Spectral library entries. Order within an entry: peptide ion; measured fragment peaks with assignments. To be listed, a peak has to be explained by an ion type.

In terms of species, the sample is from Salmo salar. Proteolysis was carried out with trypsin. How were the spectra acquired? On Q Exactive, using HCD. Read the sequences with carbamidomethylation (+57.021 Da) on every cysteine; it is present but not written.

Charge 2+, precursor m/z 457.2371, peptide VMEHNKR
104.053|222 immonium M
110.071|300 immonium H
175.119|580 y1
203.121|1000 a2
277.661|305 y4^2+
333.177|368 y5-H2O^2+
342.183|456 y5^2+
407.702|652 y6^2+
417.258|259 y3
554.316|479 y4
683.351|687 y5
814.394|270 y6
ID confidence: 0.98

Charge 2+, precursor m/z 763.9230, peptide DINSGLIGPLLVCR
175.119|148 y1
201.123|458 a2
229.119|173 b2
240.134|127 int(SGL-H2O)
241.092|63 int(NSG-H2O)
258.145|64 int(SGL)
259.104|97 int(NSG)
335.150|122 y2
343.159|99 b3
372.188|133 int(INSG)
434.219|113 y3
469.204|96 b5-H2O
487.215|125 b5
572.301|70 a6
582.293|61 b6-H2O
583.270|71 b6-NH3
600.303|152 b6
757.441|313 y6
814.461|1000 y7
927.546|573 y8
1040.631|98 y9
1097.647|173 y10
1184.679|93 y11
ID confidence: 0.99